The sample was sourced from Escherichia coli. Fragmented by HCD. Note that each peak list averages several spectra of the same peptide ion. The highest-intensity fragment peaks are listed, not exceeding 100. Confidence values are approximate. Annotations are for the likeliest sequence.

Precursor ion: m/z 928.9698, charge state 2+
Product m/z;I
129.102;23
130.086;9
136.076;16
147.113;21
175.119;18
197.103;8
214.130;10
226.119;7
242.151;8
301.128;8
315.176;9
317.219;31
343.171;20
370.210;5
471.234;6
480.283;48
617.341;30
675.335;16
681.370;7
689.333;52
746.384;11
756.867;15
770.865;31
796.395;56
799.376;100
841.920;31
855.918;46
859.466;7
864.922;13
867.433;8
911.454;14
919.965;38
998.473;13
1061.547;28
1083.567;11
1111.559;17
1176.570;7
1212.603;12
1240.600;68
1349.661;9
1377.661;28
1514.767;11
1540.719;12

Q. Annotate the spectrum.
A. 147.11 y1, 317.22 y3, 480.28 y4, 617.34 y5, 746.38 y6, 859.47 y7, 1061.55 y9, 1176.57 y10, 1514.77 y13, 214.13 b2, 343.17 b3, 681.37 b6, 796.40 b7, 867.43 b8, 998.47 b9, 1111.56 b10, 1240.60 b11, 1377.66 b12, 689.33 b12++, 1540.72 b13, 770.87 b13++, 799.38 b14++, 855.92 b15++, 129.10 y1-H2O, 130.09 y1-NH3, 197.10 b2-NH3, 315.18 a3, 1083.57 a10, 1212.60 a11, 1349.66 a12, 919.97 prec-H2O++, 226.12 internal PQ, 242.15 internal QL, 301.13 internal HY, 471.23 internal HYGI, 136.08 Y immonium

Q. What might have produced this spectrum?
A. GREPQLDAMLEHYGIK, probability 99%

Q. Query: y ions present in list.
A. y1, y3, y4, y5, y6, y7, y9, y10 and y13.

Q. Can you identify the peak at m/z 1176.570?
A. It is y10 at m/z 1176.570: the last 10 residues (DAMLEHYGIK), charge 1+.

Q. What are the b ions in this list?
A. b2, b3, b6, b7, b8, b9, b10, b11, b12, b13, b14 and b15.

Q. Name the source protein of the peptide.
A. Oligopeptidase A (prlC, P27298), residues 664 to 679.